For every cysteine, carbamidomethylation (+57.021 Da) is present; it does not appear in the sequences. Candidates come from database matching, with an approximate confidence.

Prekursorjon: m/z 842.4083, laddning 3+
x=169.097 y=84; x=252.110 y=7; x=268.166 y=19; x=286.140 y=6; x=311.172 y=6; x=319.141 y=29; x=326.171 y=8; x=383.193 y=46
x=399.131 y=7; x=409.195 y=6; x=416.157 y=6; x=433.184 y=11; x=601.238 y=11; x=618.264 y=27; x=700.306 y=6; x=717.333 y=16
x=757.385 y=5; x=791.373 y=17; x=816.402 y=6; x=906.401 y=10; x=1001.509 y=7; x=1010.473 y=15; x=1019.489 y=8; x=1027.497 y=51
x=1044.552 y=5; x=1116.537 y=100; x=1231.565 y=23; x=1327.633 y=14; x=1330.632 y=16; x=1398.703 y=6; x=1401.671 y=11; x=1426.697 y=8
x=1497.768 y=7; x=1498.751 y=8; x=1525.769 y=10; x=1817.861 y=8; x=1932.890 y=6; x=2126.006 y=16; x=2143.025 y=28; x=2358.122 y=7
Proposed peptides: {"PAVDPLDSTSRIMDPNVVGQNHY": "99%"}
Modified residues: none | Elemental formula: C108H169N31O37S | Calculated monoisotopic mass: 2524.2016 Da | Precursor mass error: +0.6 ppm | Explained intensity: 60% | Bonds covered: 11 of 22 | Organism: Caenorhabditis elegans | Precursor neutral mass: 2524.203 Da
Fragment matches: 169.097 [b2], 1027.497 [y9], 383.193 [b4], 319.141 [y2], 2143.025 [y19], 618.264 [y5], 268.166 [b3], 717.333 [y6], 2126.006 [y19-NH3], 1010.473 [y9-NH3], 601.238 [y5-NH3], 433.184 [y3], 1817.861 [y16], 326.171 [DPL internal], 252.110 [NH internal], 816.402 [y7], 286.140 [AVD internal], 416.157 [y3-NH3], 700.306 [y6-NH3], 1932.890 [y17], 311.172 [PNV internal]

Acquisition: Organism(s): Caenorhabditis elegans. Protein digestion was performed with chymotrypsin.